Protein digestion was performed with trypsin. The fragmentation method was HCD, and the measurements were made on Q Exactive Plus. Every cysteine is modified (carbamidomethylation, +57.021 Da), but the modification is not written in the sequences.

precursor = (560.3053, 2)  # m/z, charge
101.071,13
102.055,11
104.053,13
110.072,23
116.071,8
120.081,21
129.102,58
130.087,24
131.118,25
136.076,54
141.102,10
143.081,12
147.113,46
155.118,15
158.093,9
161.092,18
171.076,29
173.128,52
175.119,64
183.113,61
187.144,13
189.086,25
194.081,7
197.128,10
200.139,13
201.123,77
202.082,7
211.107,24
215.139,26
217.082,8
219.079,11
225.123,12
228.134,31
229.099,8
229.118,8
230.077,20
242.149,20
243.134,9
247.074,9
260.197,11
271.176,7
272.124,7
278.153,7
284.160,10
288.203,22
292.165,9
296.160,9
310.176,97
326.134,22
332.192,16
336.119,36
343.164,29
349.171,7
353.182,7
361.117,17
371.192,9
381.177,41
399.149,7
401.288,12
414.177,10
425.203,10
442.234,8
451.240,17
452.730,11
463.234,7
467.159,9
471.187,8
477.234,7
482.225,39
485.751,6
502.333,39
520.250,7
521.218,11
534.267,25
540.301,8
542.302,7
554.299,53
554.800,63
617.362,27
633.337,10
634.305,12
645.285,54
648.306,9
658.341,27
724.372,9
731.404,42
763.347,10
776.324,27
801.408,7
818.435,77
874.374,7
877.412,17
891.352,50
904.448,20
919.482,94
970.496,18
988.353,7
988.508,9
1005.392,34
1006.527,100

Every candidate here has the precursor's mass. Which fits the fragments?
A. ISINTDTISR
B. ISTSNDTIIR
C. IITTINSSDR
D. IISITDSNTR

B, ISTSNDTIIR.

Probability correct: 99%
Matched peaks: 158.093 -> y(1)-NH3; 173.128 -> a(2); 175.119 -> y(1); 183.113 -> b(2)-H2O; 201.123 -> b(2); 271.176 -> y(2)-NH3; 284.160 -> b(3)-H2O; 288.203 -> y(2); 371.192 -> b(4)-H2O; 401.288 -> y(3); 451.240 -> y(8)-H2O^2; 502.333 -> y(4); 617.362 -> y(5); 731.404 -> y(6); 801.408 -> y(7)-NH3; 818.435 -> y(7); 919.482 -> y(8); 988.508 -> y(9)-H2O